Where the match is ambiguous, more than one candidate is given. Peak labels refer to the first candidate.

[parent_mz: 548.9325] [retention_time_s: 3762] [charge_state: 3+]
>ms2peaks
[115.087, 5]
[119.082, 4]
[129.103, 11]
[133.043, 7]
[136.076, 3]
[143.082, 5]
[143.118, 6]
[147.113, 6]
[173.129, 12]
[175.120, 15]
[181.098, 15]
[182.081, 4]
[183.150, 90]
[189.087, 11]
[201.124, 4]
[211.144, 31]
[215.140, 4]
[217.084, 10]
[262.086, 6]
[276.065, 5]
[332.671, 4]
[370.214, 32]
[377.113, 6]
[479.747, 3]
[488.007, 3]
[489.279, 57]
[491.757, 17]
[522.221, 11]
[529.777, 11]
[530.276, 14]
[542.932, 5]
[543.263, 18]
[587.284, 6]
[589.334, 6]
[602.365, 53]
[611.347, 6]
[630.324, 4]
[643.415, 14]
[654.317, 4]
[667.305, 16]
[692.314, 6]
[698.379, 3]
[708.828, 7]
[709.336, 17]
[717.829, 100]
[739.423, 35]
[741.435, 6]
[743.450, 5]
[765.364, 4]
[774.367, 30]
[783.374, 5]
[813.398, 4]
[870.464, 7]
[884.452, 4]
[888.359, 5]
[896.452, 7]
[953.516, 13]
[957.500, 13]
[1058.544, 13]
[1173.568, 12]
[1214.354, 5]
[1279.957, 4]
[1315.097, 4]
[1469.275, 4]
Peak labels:
* 175.120 = y1 +R
* 489.279 = y4 +SQV
* 602.365 = y5 +I
* 739.423 = y6 +H
* 370.214 = y6++
* 870.464 = y7 +M
* 957.500 = y8 +S
* 1058.544 = y9 +T
* 529.777 = y9++
* 1173.568 = y10 +D
* 587.284 = y10++
* 667.305 = y11++ +C(cam)
* 717.829 = y12++ +T
* 774.367 = y13++ +L
* 211.144 = b2 +PL
* 522.221 = b9++
* 708.828 = y12-H2O++
* 765.364 = y13-H2O++
* 888.359 = b8-H2O
* 183.150 = a2
* 542.932 = precursor-H2O+++
* 543.263 = precursor-NH3+++
* 173.129 = int. IS-CO
* 189.087 = int. TS
* 201.124 = int. IS
* 215.140 = int. LT
* 217.084 = int. DT
* 262.086 = int. TC(cam)
* 276.065 = int. C(cam)D
* 377.113 = int. TC(cam)D
* 133.043 = C(cam) immonium
* 530.276 = y9++ 13C
Likeliest peptide: PLTC(cam)DTSMHISQVR, probability 99%
Molecular formula: C67H113N21O23S2
Explained intensity: 76%
Backbone bonds with an ion: 11 of 13
Protein match: Teneurin-3 (TENM3, Q9P273)

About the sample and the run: Sample from Homo sapiens. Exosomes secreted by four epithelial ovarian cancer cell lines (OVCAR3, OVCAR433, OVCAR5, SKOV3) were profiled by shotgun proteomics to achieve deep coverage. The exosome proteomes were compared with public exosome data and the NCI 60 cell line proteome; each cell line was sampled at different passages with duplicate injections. Conditions of this sample: strain: OVCAR3; material: exosomes from cell culture; health: epithelial ovarian cancer; method: Q Exactive LC-MS/MS. Digestion of the proteins employed trypsin. The peptide ions were fragmented by HCD.